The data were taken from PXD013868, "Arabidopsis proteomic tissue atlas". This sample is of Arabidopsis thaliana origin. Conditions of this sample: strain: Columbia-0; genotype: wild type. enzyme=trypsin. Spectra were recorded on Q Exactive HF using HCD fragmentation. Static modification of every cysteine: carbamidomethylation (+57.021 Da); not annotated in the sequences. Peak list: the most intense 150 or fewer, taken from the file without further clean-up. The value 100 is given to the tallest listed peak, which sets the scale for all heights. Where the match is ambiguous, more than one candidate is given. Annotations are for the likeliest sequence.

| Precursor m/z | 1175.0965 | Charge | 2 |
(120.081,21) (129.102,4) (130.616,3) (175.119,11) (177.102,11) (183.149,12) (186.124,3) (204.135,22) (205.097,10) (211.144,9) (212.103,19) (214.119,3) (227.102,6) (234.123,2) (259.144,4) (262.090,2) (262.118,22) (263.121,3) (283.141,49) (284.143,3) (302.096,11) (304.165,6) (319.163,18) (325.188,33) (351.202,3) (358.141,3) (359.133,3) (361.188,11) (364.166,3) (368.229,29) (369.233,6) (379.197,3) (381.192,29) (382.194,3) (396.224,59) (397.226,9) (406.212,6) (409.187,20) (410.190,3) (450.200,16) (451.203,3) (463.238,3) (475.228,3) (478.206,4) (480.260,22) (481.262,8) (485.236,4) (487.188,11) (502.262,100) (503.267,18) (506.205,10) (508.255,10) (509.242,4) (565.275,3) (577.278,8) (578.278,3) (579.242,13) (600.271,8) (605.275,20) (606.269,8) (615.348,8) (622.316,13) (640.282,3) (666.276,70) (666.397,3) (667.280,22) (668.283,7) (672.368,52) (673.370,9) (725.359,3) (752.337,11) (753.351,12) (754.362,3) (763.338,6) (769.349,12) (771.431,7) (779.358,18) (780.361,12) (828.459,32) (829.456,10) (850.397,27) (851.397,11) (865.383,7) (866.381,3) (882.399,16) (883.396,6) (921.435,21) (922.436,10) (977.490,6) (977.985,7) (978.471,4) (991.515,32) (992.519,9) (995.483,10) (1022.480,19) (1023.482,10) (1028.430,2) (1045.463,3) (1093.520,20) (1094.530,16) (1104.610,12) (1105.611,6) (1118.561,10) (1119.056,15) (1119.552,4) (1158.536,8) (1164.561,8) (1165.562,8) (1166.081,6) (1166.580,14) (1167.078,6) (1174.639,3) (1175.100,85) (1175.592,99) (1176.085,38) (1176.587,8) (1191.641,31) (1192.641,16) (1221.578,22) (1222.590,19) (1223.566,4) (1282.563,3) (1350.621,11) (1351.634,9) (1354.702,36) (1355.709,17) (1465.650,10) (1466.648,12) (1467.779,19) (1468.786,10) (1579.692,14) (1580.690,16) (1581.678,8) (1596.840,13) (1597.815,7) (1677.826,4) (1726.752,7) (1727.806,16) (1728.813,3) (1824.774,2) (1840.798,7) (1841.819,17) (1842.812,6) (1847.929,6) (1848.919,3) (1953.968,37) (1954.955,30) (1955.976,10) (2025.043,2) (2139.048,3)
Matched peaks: y1+ +R 175.119, y2+ +E 304.165, y4+ +PT 502.262, y5+ +I 615.348, y6+ +G 672.368, y7+ +V 771.431, y8+ +G 828.459, y9+ +Y 991.515, y10+ +L 1104.610, y11+ +S 1191.641, y12+ +Y 1354.702, y13+ +I 1467.779, y14+ +E 1596.840, y17+ +PEM 1953.968, y17++ 977.490, y19+ +NA 2139.048, y20++ +P 1118.561, b2+ +LP 211.144, b3+ +N 325.188, b4+ +A 396.224, b6+ +PE 622.316, b7+ +M 753.351, b8+ +E 882.399, b9+ +I 995.483, b10+ +Y 1158.536, b15+ 1677.826, b17+ +GI 1847.929, y4-NH3+ 485.236, b4-NH3+ 379.197, b8-NH3+ 865.383, b9-NH3+ 978.471, a2+ 183.149, a4+ 368.229, precursor-H2O++ 1166.081, precursor-NH3++ 1166.580, precursor++ 1175.100, PN internal 212.103, GVG internal 214.119, PE internal 227.102, PNA internal 283.141, PEM internal 358.141, PEME internal 487.188, PEMEI internal 600.271, PEMEIY internal 763.338, PNA internal 13C 284.143, a4+ 13C 369.233, b4+ 13C 397.226, y4+ 13C 503.267, y6+ 13C 673.370, y8+ 13C 829.456, b8-NH3+ 13C 866.381, b8+ 13C 883.396, y17++ 13C 977.985, y9+ 13C 992.519, y10+ 13C 1105.611, y20++ 13C 1119.056, y20++ 13C2 1119.552, precursor-NH3++ 13C 1167.078, precursor++ 13C 1175.592, precursor++ 13C2 1176.085, precursor++ 13C3 1176.587, y11+ 13C 1192.641, y12+ 13C 1355.709, y13+ 13C 1468.786, b17+ 13C 1848.919, y17+ 13C 1954.955
Interpretation: LPNAPEMEIYSLYGVGIPTER [0.99]
Mods: none
Formula: C106H165N25O33S
Monoisotopic mass: 2348.1722 Da
Error: +2.6 ppm
Matched intensity: 57%
Measured neutral mass: 2348.178 Da
Probable second peptide in the scan: GFGFVNFNDEGAATAAISEMDGK/2 at m/z 1174.53, with y2+ 204.135, b2+ 205.097, b3+ 262.118, y3+ 319.163, b4+ 409.187, y4+ 450.200, b5+ 508.255, y5+ 579.242, y6+ 666.276, y7+ 779.358, y8+ 850.397, y9+ 921.435, y10+ 1022.480, y11+ 1093.520, y12+ 1164.561, y13+ 1221.578, y14+ 1350.621, y15+ 1465.650, y16+ 1579.692, y17+ 1726.752, y18+ 1840.798